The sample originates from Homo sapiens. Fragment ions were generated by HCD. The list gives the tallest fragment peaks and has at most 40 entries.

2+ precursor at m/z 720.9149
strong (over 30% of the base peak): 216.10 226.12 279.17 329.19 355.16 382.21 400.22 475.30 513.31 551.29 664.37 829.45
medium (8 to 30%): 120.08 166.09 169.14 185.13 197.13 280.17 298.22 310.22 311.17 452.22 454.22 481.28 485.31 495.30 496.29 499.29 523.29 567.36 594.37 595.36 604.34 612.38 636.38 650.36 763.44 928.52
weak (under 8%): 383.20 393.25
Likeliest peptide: SQIAIVPQEPVLF - high, 99%
Modifications: none | Chemical formula: C68H109N15O19 | Matched intensity: 89% | Cleavages seen: 9 of 12 | Source protein: ATP-binding cassette sub-family B member 5 (ABCB5, Q2M3G0) | Position in protein: 1091-1103 | Measured neutral mass: 1439.815 Da | Order not fixed by the main ion series: S1-Q2, P7-Q8, P10-V11
Identified fragments:
int(PQE)	355.16
b_4	400.22
b_2	216.10
y_7	829.45
y_4	475.30
b_3	329.19
b_5	513.31
int(PQEPV)	551.29
int(PQEPVL)	664.37
y_2	279.17
int(PQ)	226.12
b_4-H2O	382.21
int(VP)	197.13
b_6	612.38
int(IVP)	310.22
y_8	928.52
int(VP-CO)	169.14
b_5-H2O	495.30
int(IA)	185.13
int(IAI)	298.22
y_1	166.09
a_5	485.31
int(PQEP)	452.22
b_5-NH3	496.29
y_5	604.34
immonium F	120.08
b_6-H2O	594.37
b_3-H2O	311.17
b_6-NH3	595.36
b_4-NH3	383.20